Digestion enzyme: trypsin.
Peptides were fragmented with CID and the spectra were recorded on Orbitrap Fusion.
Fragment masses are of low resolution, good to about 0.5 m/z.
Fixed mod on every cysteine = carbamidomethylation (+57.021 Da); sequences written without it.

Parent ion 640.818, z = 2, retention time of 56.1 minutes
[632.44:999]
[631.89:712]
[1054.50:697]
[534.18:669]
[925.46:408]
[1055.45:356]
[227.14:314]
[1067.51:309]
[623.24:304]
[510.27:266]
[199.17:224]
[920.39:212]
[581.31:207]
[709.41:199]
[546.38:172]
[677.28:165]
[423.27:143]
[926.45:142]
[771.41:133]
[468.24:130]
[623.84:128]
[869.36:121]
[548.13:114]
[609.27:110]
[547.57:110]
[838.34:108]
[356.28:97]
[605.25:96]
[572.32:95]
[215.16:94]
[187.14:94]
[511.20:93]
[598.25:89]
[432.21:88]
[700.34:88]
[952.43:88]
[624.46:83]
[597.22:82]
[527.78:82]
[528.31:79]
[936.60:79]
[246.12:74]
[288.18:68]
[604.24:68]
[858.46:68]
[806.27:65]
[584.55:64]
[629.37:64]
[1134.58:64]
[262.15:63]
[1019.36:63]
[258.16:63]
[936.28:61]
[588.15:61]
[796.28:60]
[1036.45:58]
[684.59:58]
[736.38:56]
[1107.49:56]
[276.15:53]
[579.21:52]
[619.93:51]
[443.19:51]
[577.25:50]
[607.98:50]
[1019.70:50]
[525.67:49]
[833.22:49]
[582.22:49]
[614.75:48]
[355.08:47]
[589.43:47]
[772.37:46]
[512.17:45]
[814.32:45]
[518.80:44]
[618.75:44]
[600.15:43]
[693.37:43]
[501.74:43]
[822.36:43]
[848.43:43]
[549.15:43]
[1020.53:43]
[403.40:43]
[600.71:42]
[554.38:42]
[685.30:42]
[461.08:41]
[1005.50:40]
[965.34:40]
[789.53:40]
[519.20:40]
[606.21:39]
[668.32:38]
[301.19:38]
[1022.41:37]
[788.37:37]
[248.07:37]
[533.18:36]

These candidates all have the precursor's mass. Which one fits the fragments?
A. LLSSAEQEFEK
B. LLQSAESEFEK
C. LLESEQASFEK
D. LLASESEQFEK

The answer is C.

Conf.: 99%
Explained peaks: 276.15 (y2), 423.27 (y3), 510.27 (y4), 581.31 (y5), 709.41 (y6), 838.34 (y7), 925.46 (y8), 1054.50 (y9), 527.78 (y9^2), 227.14 (b2), 356.28 (b3), 443.19 (b4), 572.32 (b5), 700.34 (b6), 771.41 (b7), 858.46 (b8), 1005.50 (b9), 1134.58 (b10), 258.16 (y2-H2O), 1036.45 (y9-H2O), 554.38 (b5-H2O), 199.17 (a2), 631.89 (precursor-H2O^2), 511.20 (y4 isotope), 582.22 (y5 isotope), 772.37 (b7 isotope), 926.45 (y8 isotope), 1055.45 (y9 isotope)